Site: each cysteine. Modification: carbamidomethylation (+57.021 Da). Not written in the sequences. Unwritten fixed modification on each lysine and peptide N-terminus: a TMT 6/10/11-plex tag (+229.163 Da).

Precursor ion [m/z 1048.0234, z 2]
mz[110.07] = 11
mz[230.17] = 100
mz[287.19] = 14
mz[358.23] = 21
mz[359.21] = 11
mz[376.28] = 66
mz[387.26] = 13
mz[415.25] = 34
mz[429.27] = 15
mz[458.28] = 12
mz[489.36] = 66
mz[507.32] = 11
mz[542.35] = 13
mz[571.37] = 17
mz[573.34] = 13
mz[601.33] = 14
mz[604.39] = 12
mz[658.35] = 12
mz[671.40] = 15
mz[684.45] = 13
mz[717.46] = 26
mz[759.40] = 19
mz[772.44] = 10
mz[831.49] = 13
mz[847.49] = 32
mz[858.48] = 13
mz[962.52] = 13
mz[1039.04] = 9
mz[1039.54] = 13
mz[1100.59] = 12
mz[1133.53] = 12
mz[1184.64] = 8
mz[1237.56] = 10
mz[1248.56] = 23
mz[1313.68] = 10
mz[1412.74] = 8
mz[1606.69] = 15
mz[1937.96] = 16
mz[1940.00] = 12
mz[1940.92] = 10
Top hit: GQWGTVCDDGWDIK
Confidence: 99%
Modifications: only the fixed ones
Formula: C87[13C]8H141N21[15N]2O28S
Precursor error: +3.6 ppm
Intensity explained: 63%
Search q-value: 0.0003
Protein's organism: Homo sapiens
Neutral mass: 2094.032 Da
Assignments: whole tag 230.17, y1 376.28, y2 489.36, b2 415.25, y5 847.49, b9 1248.56, b5 759.40, b12 1606.69, b3 601.33, b1 287.19, a2 387.26, a3 573.34, y6 962.52, b6 858.48, b4 658.35, y3 604.39, b8 1133.53, y8 1237.56

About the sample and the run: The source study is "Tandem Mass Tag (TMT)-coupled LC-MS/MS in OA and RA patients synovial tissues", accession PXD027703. The specimen is from Homo sapiens. Enzyme used for proteolysis: trypsin. Recorded with HCD fragmentation (instrument: Q Exactive).